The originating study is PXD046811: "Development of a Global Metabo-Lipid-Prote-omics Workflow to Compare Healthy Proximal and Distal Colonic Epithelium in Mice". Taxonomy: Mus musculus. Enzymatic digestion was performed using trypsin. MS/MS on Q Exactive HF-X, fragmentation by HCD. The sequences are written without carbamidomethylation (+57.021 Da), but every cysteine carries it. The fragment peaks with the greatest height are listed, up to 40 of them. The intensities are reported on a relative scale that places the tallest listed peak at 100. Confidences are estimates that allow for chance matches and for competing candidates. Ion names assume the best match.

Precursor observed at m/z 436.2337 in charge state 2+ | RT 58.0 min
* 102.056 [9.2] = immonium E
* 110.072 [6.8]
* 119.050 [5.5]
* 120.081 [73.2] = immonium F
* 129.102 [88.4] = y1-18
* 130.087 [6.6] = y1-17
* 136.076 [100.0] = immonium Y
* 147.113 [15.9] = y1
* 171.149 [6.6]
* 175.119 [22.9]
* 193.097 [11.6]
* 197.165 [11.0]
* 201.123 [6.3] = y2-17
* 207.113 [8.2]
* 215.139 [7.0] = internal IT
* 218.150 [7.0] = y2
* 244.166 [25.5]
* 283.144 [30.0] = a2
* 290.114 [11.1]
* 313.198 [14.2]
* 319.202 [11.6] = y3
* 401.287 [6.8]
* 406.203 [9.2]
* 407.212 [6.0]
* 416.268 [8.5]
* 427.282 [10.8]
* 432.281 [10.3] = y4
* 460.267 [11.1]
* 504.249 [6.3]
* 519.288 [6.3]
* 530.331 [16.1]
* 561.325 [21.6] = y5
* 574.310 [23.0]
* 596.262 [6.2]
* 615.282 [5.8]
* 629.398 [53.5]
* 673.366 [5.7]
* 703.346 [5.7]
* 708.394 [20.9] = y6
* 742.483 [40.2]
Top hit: YFEITAK
Confidence: 0.99
Modifications: none
Bonds covered: 6 of 6
From protein: Junction-mediating and -regulatory protein (Jmy, Q9QXM1)
Protein positions: 434-440
Measured neutral mass: 870.453 Da
Further peaks fit a co-eluting peptide: RGVFNVQMEPK, 3+, precursor 435.56. Ions: y2 244.166, b3 313.198, b4 460.267, y4 504.249, b5 574.310